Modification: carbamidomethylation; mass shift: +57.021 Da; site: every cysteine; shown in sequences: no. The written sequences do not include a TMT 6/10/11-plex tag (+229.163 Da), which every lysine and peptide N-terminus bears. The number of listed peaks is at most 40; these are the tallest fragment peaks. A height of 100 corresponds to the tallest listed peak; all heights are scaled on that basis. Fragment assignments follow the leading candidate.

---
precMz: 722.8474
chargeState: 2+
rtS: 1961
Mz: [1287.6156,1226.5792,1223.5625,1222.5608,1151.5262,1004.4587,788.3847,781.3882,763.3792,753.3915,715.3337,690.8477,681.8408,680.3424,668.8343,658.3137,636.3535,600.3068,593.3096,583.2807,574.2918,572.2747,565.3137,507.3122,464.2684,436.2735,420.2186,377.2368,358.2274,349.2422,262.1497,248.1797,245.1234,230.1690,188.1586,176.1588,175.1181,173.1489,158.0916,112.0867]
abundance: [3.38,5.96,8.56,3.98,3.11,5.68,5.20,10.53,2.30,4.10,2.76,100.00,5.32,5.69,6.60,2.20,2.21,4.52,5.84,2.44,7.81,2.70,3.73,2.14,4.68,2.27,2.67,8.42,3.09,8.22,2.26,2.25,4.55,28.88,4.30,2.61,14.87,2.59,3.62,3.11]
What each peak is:
- immonium R-NH3, 112.09
- y1-NH3, 158.09
- y1, 175.12
- tag ion, 230.17
- y2-NH3, 245.12
- y2, 262.15
- a1, 349.24
- b1, 377.24
- y4, 420.22
- a2, 436.27
- b2, 464.27
- a3, 565.31
- b3, 593.31
- y6-CH4SO, 600.31
- b4, 680.34
- precursor-CH4SO 2+, 690.85
- a5, 753.39
- b5-H2O, 763.38
- b5, 781.39
- y8-CH4SO, 788.38
- y10-CH4SO, 1004.46
Assignment: FSESTPM[Oxidation]GTSR
Probability: 99%
Modifications: oxidation on M7 | Formula: C57[13C]4H98N15[15N]O22S | Calculated mass: 1443.6867 Da | Matched intensity: 76% | Cleavages seen: 8 of 10 | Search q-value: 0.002 | Protein match: Formin-like protein 1 (Fmnl1, Q9JL26) | Protein positions: 446-456 | Residues whose order the peaks leave open: P6-M7, G8-T9

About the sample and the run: Sample from Mus musculus. Streptavidin pull-down of p110δ-AviTag or control from lysates; in-gel trypsin digestion; TMT10plex labelling; high-pH reversed-phase fractionation; nLC-MS/MS on Q Exactive Plus with HCD. Sample details: material: CD4+ T cell blasts; extract: streptavidin affinity purification; mixed: p110δ-AviTag vs control pull-down, unstimulated vs TCR-stimulated. The digest was prepared with trypsin. Data were collected with HCD fragmentation on Q Exactive Plus.